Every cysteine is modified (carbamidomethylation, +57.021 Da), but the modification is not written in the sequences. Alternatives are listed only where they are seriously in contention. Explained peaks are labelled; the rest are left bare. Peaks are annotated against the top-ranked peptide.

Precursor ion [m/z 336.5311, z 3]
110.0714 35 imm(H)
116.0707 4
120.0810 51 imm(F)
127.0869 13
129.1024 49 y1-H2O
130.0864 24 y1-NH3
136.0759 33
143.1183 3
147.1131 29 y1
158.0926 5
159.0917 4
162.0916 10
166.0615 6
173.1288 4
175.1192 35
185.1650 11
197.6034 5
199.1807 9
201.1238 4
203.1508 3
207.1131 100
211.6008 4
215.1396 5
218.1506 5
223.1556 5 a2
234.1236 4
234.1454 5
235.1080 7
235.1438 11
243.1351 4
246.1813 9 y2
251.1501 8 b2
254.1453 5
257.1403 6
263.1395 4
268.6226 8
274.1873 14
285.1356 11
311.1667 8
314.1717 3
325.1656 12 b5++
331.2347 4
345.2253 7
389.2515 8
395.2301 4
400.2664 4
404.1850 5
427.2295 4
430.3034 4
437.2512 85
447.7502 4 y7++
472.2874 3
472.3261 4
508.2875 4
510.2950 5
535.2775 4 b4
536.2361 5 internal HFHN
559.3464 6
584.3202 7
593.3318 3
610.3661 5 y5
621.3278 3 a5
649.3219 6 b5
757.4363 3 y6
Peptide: LHFHNLVK
Confidence: very strong, 99%
Mods: none; Molecular formula: C48H74N14O10; Precursor error: +0.2 ppm; Backbone bonds with an ion: 7 of 7; From protein: Nucleolar protein 56 (NOP56, O00567); Residues: 127-134; Residues whose order the peaks leave open: none

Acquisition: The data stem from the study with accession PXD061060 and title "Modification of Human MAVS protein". The sample was taken from Homo sapiens. Experimental condition: strain: HEK293; material: immunoprecipitated MAVS protein gel band; genotype: MAVS overexpression (plasmid transfection); time: 24 h after transfection; extract: MAVS immunoprecipitation, in-gel trypsin digest. Cleaved with trypsin. Recorded with HCD fragmentation (instrument: Orbitrap Exploris 480).